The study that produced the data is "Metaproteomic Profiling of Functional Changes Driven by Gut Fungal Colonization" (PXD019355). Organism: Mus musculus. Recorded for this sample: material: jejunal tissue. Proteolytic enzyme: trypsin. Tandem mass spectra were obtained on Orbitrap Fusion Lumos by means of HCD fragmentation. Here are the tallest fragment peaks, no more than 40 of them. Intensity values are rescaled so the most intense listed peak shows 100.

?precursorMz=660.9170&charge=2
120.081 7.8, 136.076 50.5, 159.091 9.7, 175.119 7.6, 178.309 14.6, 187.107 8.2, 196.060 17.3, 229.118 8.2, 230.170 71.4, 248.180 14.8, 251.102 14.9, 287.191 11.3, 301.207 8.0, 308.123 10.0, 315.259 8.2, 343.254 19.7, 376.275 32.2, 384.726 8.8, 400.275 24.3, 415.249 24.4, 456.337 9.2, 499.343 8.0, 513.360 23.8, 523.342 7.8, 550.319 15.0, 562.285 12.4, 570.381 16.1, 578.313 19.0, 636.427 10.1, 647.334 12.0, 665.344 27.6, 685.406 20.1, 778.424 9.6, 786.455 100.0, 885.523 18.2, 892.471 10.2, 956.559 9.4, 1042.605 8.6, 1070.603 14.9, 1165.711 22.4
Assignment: (tmt)-GIVADLFK(tmt)
Match confidence: almost certain, 99%
Molecular formula: C57[13C]8H107N11[15N]2O15
Monoisotopic mass: 1319.8219 Da
Error: -1.8 ppm
Intensity explained: 28%
Backbone bonds with an ion: 7 of 7
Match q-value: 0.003
Termini: one end was not made by the enzyme
Labelled peaks: imm(F) 120.081 | tag ion 230.170 | b1 287.191 | y1 376.275 | b2 400.275 | b3 499.343 | y2 523.342 | b4 570.381 | y3 636.427 | b5 685.406